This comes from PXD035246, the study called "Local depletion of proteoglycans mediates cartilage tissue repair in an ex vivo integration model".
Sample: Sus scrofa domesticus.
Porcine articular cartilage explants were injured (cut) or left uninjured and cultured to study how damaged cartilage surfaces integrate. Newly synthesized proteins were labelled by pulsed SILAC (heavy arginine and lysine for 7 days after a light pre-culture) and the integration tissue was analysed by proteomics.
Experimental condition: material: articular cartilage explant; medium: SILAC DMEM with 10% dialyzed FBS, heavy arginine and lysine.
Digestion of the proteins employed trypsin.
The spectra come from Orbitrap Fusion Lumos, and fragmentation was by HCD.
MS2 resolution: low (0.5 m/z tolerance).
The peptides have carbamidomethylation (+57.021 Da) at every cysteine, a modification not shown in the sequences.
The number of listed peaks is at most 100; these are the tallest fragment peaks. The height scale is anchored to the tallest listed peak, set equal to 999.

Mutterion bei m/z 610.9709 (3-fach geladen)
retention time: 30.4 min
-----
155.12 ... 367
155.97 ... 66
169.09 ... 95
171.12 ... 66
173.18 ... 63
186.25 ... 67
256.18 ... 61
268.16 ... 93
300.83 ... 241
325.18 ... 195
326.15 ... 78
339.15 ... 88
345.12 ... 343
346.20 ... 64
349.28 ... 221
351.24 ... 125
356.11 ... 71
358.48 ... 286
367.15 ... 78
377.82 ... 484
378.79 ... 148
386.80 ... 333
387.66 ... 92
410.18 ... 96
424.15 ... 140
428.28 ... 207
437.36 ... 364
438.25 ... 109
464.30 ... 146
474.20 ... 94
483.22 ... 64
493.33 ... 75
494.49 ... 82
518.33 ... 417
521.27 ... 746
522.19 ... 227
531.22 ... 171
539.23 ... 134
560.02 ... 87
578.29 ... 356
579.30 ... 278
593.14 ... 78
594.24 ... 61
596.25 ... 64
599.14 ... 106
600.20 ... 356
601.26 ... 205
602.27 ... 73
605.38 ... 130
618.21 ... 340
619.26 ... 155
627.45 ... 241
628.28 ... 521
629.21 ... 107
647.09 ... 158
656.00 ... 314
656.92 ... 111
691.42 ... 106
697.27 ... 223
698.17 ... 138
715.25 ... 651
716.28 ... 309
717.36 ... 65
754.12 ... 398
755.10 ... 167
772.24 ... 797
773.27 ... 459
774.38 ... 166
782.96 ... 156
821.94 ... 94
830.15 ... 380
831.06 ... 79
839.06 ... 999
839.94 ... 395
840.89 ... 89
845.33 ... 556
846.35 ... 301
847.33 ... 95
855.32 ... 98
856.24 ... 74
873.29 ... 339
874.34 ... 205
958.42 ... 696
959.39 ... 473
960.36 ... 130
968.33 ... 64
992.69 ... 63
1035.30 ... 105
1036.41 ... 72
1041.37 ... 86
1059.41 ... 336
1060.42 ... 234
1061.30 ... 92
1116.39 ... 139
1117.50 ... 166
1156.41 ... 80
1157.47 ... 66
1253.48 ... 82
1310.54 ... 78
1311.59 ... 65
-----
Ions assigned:
mz,ion
155.12,b2
173.18,y3^2
268.16,b3
325.18,b4
345.12,y3
386.80,y8^2
437.36,y9^2
474.20,y4
521.27,b6 or b12-18^2
531.22,y5
578.29,b7
618.21,y6
619.26,y6+i
627.45,y13^2
656.00,y14^2
697.27,y7-18
715.25,y7
716.28,y7+i
754.12,y16^2
772.24,y8
773.27,y8+i
839.06,y18^2
845.33,b10
846.35,b10+i
855.32,y9-18
873.29,y9
874.34,y9+i
958.42,b11
959.39,b11+i
968.33,y10-18
1059.41,b12
1060.42,b12+i
1116.39,b13
1156.41,y12
1157.47,y12+i
1253.48,y13
1310.54,y14
1311.59,y14+i
Leading candidate: GPP[Oxidation]GPVGPP[Oxidation]GLTGPSGEP[Oxidation]GR
Estimated confidence: 65%
Not ruled out: GPP[Oxidation]GPVGP[Oxidation]PGLTGPSGEP[Oxidation]GR (5%)
The site of the modification is ambiguous.
Measured neutral mass: 1829.891 Da